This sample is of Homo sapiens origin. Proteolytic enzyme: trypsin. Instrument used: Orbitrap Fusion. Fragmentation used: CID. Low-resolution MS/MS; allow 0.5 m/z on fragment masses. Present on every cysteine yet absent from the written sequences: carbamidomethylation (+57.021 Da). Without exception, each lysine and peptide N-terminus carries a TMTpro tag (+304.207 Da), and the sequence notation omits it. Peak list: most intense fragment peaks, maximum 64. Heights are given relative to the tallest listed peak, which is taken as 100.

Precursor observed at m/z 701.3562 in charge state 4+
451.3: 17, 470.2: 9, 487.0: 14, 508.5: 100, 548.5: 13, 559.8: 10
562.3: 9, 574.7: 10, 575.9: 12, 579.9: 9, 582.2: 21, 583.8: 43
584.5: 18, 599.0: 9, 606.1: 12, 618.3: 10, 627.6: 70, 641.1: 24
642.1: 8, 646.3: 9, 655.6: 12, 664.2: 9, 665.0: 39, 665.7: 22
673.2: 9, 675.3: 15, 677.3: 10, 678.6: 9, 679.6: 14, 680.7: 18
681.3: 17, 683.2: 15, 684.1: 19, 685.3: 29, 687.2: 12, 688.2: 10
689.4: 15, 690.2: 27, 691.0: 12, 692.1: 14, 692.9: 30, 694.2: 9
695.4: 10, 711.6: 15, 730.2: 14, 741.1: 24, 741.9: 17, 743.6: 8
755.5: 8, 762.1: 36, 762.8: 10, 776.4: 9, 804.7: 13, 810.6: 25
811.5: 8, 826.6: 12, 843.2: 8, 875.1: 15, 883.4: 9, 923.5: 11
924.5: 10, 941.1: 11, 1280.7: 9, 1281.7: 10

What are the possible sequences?
* M[Oxidation]KEHQEDPEMLIDLMYR (fairly confident)

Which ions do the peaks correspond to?
b4^2 (575.9), y4 (582.2), b9^3 (583.8), b10^3 (627.6), y10^2 (641.1), b11^3 (665.0), b7^2 (762.1), b8^2 or y6 (810.6), b9^2 (875.1), y7 (923.5), y10 (1280.7)

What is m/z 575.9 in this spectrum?
At m/z 575.9 the ion is b4^2, which denotes the first 4 residues (MKEH), charge 2+.

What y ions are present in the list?
y4, y7 and y10.

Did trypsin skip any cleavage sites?
missed=1; after K2.

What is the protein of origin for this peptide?
Dedicator of cytokinesis protein 6 (DOCK6, Q96HP0), residues 1568 to 1584; the same sequence is also encoded elsewhere (other genes: 1).